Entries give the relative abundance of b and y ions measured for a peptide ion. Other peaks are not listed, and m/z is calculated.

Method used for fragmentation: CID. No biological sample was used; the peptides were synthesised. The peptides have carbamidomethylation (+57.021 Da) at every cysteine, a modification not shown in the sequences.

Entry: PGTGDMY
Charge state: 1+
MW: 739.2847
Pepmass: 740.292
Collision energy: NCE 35
# | m/e | relative abundance | Annotation
--- | --- | --- | ---
1 | 256.129 | 6 | b3
2 | 313.122 | 19 | y2
3 | 428.149 | 100 | y3
4 | 485.170 | 2 | y4
5 | 559.218 | 43 | b6
6 | 586.218 | 9 | y5
7 | 643.239 | 9 | y6

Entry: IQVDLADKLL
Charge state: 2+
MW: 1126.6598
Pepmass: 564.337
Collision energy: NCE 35
# | m/e | relative abundance | Annotation
--- | --- | --- | ---
1 | 242.150 | 51 | b2
2 | 245.186 | 9 | y2
3 | 341.218 | 17 | b3
4 | 373.281 | 9 | y3
5 | 442.248 | 17 | b8(2+)
6 | 456.245 | 14 | b4
7 | 488.308 | 17 | y4
8 | 498.790 | 100 | b9(2+)
9 | 507.795 | 11 | y9(2+)
10 | 569.329 | 6 | b5
11 | 640.366 | 14 | b6
12 | 672.429 | 14 | y6
13 | 755.393 | 20 | b7
14 | 787.456 | 37 | y7
15 | 883.488 | 74 | b8
16 | 886.524 | 94 | y8
17 | 996.572 | 51 | b9

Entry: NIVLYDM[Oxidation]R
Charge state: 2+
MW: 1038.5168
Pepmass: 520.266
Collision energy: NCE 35
# | m/e | relative abundance | Annotation
--- | --- | --- | ---
1 | 228.134 | 28 | b2
2 | 322.154 | 5 | y2
3 | 327.203 | 33 | b3
4 | 406.702 | 4 | y6(2+)
5 | 437.181 | 6 | y3
6 | 440.287 | 19 | b4
7 | 463.244 | 1 | y7(2+)
8 | 600.245 | 32 | y4
9 | 603.350 | 4 | b5
10 | 713.329 | 54 | y5
11 | 718.377 | 4 | b6
12 | 812.397 | 100 | y6
13 | 865.412 | 1 | b7

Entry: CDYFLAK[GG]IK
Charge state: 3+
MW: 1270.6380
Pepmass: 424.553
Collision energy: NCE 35
# | m/e | relative abundance | Annotation
--- | --- | --- | ---
1 | 130.602 | 4 | y2(2+)
2 | 147.113 | 11 | y1
3 | 251.671 | 8 | y3(2+)
4 | 260.197 | 40 | y2
5 | 276.065 | 3 | b2
6 | 287.190 | 37 | y4(2+)
7 | 343.732 | 10 | y5(2+)
8 | 417.266 | 4 | y6(2+)
9 | 439.128 | 11 | b3
10 | 498.797 | 4 | y7(2+)
11 | 502.335 | 90 | y3
12 | 506.731 | 12 | b7(2+)
13 | 556.311 | 2 | y8(2+)
14 | 563.273 | 8 | b8(2+)
15 | 573.372 | 100 | y4
16 | 586.197 | 85 | b4
17 | 686.456 | 5 | y5
18 | 699.281 | 55 | b5
19 | 770.318 | 14 | b6

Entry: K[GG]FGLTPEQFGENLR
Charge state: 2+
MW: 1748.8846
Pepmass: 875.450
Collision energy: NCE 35
# | m/e | relative abundance | Annotation
--- | --- | --- | ---
1 | 288.203 | 1 | y2
2 | 390.214 | 9 | b2
3 | 402.246 | 4 | y3
4 | 432.222 | 2 | y7(2+)
5 | 447.235 | 5 | b3
6 | 496.743 | 1 | y8(2+)
7 | 531.289 | 2 | y4
8 | 545.270 | 1 | y9(2+)
9 | 560.319 | 18 | b4
10 | 588.310 | 11 | y5
11 | 661.367 | 45 | b5
12 | 735.378 | 12 | y6
13 | 754.381 | 3 | y13(2+)
14 | 863.437 | 7 | y7
15 | 887.462 | 3 | b7
16 | 992.480 | 2 | y8
17 | 1015.521 | 5 | b8
18 | 1089.532 | 100 | y9
19 | 1162.589 | 6 | b9
20 | 1190.580 | 48 | y10
21 | 1219.611 | 1 | b10
22 | 1303.664 | 6 | y11
23 | 1348.653 | 3 | b11
24 | 1360.686 | 34 | y12
25 | 1462.696 | 1 | b12
26 | 1507.754 | 2 | y13
27 | 1575.780 | 3 | b13

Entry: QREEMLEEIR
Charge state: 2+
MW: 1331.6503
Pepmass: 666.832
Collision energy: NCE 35
# | m/e | relative abundance | Annotation
--- | --- | --- | ---
1 | 288.203 | 100 | y2
2 | 417.246 | 33 | y3
3 | 543.252 | 11 | b4
4 | 546.288 | 22 | y4
5 | 602.803 | 22 | y9(2+)
6 | 674.293 | 22 | b5
7 | 787.377 | 22 | b6
8 | 790.413 | 33 | y6
9 | 916.419 | 33 | b7
10 | 1045.462 | 100 | b8
11 | 1048.498 | 22 | y8
12 | 1158.546 | 22 | b9

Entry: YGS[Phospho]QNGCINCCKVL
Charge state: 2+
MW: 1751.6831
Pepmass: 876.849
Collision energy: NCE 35
# | m/e | relative abundance | Annotation
--- | --- | --- | ---
1 | 359.265 | 13 | y3
2 | 388.090 | 14 | b3
3 | 453.730 | 3 | y7(2+)
4 | 516.149 | 11 | b4
5 | 519.296 | 20 | y4
6 | 562.256 | 2 | y9(2+)
7 | 630.192 | 23 | b5
8 | 679.327 | 27 | y5
9 | 683.307 | 15 | y11(2+)
10 | 687.213 | 16 | b6
11 | 761.767 | 13 | b12(2+)
12 | 766.806 | 7 | y12(2+)
13 | 793.370 | 100 | y6
14 | 795.317 | 24 | y13(2+)
15 | 811.302 | 98 | b13(2+)
16 | 847.244 | 16 | b7
17 | 906.454 | 31 | y7
18 | 960.328 | 8 | b8
19 | 1066.484 | 18 | y8
20 | 1074.371 | 15 | b9
21 | 1123.506 | 49 | y9
22 | 1234.402 | 9 | b10
23 | 1237.549 | 28 | y10
24 | 1365.607 | 8 | y11
25 | 1394.432 | 6 | b11
26 | 1522.527 | 2 | b12

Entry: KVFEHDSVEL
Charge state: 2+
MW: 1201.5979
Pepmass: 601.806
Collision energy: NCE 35
# | m/e | relative abundance | Annotation
--- | --- | --- | ---
1 | 261.145 | 3 | y2
2 | 375.239 | 2 | b3
3 | 471.738 | 100 | b8(2+)
4 | 504.282 | 3 | b4
5 | 536.259 | 39 | b9(2+)
6 | 562.272 | 1 | y5
7 | 641.341 | 3 | b5
8 | 699.331 | 3 | y6
9 | 756.367 | 4 | b6
10 | 828.373 | 1 | y7
11 | 843.400 | 2 | b7
12 | 942.468 | 13 | b8
13 | 975.442 | 2 | y8
14 | 1071.510 | 1 | b9
15 | 1074.510 | 2 | y9

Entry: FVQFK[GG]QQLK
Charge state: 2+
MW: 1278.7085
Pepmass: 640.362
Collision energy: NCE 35
# | m/e | relative abundance | Annotation
--- | --- | --- | ---
1 | 247.144 | 19 | b2
2 | 260.197 | 9 | y2
3 | 375.203 | 39 | b3
4 | 379.730 | 3 | y5(2+)
5 | 388.255 | 16 | y3
6 | 453.264 | 2 | y6(2+)
7 | 510.767 | 3 | b7(2+)
8 | 516.314 | 47 | y4
9 | 517.293 | 75 | y7(2+)
10 | 522.271 | 11 | b4
11 | 567.309 | 28 | b8(2+)
12 | 758.452 | 48 | y5
13 | 764.409 | 31 | b5
14 | 892.468 | 14 | b6
15 | 905.520 | 100 | y6
16 | 1020.526 | 15 | b7
17 | 1033.579 | 49 | y7
18 | 1132.647 | 3 | y8
19 | 1133.610 | 38 | b8

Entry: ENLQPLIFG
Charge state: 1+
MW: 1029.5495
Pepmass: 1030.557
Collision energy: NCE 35
# | m/e | relative abundance | Annotation
--- | --- | --- | ---
1 | 485.235 | 3 | b4
2 | 546.329 | 58 | y5
3 | 582.288 | 1 | b5
4 | 674.387 | 5 | y6
5 | 695.372 | 9 | b6
6 | 787.471 | 2 | y7
7 | 808.456 | 100 | b7
8 | 955.525 | 49 | b8

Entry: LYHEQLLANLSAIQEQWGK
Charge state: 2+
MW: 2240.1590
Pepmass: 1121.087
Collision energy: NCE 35
# | m/e | relative abundance | Annotation
--- | --- | --- | ---
1 | 390.214 | 9 | y3
2 | 414.214 | 8 | b3
3 | 518.272 | 9 | y4
4 | 543.256 | 9 | b4
5 | 647.315 | 16 | y5
6 | 671.315 | 20 | b5
7 | 672.849 | 5 | y12(2+)
8 | 775.373 | 37 | y6
9 | 784.399 | 50 | b6
10 | 785.933 | 12 | y14(2+)
11 | 862.454 | 2 | b15(2+)
12 | 888.457 | 33 | y7
13 | 897.483 | 62 | b7
14 | 926.484 | 2 | b16(2+)
15 | 959.495 | 40 | y8
16 | 968.520 | 65 | b8
17 | 983.013 | 70 | y17(2+)
18 | 1019.523 | 12 | b17(2+)
19 | 1046.526 | 84 | y9
20 | 1048.034 | 30 | b18(2+)
21 | 1064.545 | 8 | y18(2+)
22 | 1082.563 | 31 | b9
23 | 1159.611 | 36 | y10
24 | 1195.647 | 70 | b10
25 | 1273.654 | 82 | y11
26 | 1282.679 | 24 | b11
27 | 1344.691 | 100 | y12
28 | 1353.716 | 18 | b12
29 | 1457.775 | 60 | y13
30 | 1466.800 | 49 | b13
31 | 1570.859 | 25 | y14
32 | 1594.859 | 15 | b14
33 | 1698.917 | 15 | y15
34 | 1723.901 | 13 | b15
35 | 1827.960 | 11 | y16
36 | 1851.960 | 14 | b16

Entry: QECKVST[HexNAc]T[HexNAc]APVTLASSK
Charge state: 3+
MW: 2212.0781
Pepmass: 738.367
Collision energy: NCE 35
# | m/e | relative abundance | Annotation
--- | --- | --- | ---
1 | 401.737 | 2 | y8(2+)
2 | 606.346 | 2 | y6
3 | 645.302 | 1 | b5
4 | 670.798 | 100 | b8(2+)
5 | 706.316 | 2 | b9(2+)
6 | 802.467 | 19 | y8
7 | 873.504 | 2 | y9
8 | 898.480 | 1 | y14(2+)
9 | 978.496 | 5 | y15(2+)

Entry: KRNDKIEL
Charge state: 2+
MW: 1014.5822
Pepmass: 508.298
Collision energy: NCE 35
# | m/e | relative abundance | Annotation
--- | --- | --- | ---
1 | 261.145 | 4 | y2
2 | 285.203 | 2 | b2
3 | 321.688 | 2 | b5(2+)
4 | 374.229 | 2 | y3
5 | 378.230 | 12 | b6(2+)
6 | 399.246 | 3 | b3
7 | 442.751 | 100 | b7(2+)
8 | 444.251 | 4 | y7(2+)
9 | 502.324 | 11 | y4
10 | 514.273 | 12 | b4
11 | 642.368 | 12 | b5
12 | 731.393 | 2 | y6
13 | 755.452 | 26 | b6